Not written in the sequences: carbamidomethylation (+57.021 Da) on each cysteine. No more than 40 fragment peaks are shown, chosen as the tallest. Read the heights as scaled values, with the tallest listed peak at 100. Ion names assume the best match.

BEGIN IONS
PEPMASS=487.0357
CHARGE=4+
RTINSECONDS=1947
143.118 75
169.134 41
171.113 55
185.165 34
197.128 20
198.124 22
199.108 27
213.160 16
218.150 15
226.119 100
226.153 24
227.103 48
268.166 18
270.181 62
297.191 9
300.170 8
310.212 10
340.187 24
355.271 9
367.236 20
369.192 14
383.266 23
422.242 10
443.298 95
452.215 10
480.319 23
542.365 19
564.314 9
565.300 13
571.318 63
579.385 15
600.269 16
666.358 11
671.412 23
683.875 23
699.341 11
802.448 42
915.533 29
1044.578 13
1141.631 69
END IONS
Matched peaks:
- y2 +AK, 218.150
- y4 +PK, 443.298
- y5 +V, 542.365
- y6 +E, 671.412
- y7 +M, 802.448
- y8 +I, 915.533
- y9 +E, 1044.578
- y10 +P, 1141.631
- y10++, 571.318
- y12++ +PQ, 683.875
- b2 +AV, 171.113
- b3 +V, 270.181
- b4 +L, 383.266
- b5 +P, 480.319
- b6 +V, 579.385
- a2, 143.118
- a4, 355.271
- internal-PV-CO, 169.134
- internal-VL-CO, 185.165
- internal-PV, 197.128
- internal-PQ-CO, 198.124
- internal-PE-CO, 199.108
- internal-VL, 213.160
- internal-PQ, 226.119
- internal-PK, 226.153
- internal-PE, 227.103
- internal-PKA, 297.191
- internal-VLP, 310.212
- internal-PEI, 340.187
- internal-PVPQ, 422.242
- internal-PQPE, 452.215
- internal-PQPEI, 565.300
- internal-PEIME, 600.269
- internal-PEIMEV, 699.341
Candidates, best first:
1. AVVLPVPQPEIMEVPKAK (prob. 0.99)
Mods: none
Mass error: +1.0 ppm
Cleavages seen: 13 of 17
Species: Homo sapiens
Measured neutral mass: 1944.114 Da

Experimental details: The sample originates from Homo sapiens. The study asks whether peptides from dietary cow's milk proteins pass into human breast milk. Breast milk from mothers drinking a cup of bovine milk daily was compared, in blinded assays, with milk from mothers on a strict dairy-free diet, using LC-MS/MS peptide identification alongside Western blot and ELISA. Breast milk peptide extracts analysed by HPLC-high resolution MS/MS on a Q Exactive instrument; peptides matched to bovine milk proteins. Sample conditions: material: breast milk. Ion dissociation was performed by HCD.